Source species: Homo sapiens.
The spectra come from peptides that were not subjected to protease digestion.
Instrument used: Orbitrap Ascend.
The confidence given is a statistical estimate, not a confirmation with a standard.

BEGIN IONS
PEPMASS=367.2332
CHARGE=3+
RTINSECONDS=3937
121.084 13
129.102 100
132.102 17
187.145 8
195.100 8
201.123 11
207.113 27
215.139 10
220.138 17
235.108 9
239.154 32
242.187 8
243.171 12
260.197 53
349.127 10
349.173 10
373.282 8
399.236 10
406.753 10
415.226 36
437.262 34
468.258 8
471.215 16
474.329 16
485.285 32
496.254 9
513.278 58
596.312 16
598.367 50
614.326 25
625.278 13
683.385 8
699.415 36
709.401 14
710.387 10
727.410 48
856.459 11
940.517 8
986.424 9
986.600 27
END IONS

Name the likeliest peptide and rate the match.
LERNITIKL, 0.99

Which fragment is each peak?
- 132.10: y1
- 187.15: y3^2+
- 215.14: a2
- 242.19: y2-18
- 243.17: y2-17
- 260.20: y2
- 373.28: y3
- 399.24: b3
- 474.33: y4
- 485.29: a4
- 496.25: b4-17
- 513.28: b4
- 699.42: a6
- 709.40: b6-18
- 710.39: b6-17
- 727.41: b6
- 986.60: y8

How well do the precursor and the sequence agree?
m/z calculated: 367.2326. Resulting error: +1.5 ppm.

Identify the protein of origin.
Eukaryotic translation initiation factor 2 subunit 3B (EIF2S3B, Q2VIR3), residues 73 to 81; it is shared, with other genes numbering 1.

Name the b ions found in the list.
b3, b4 and b6.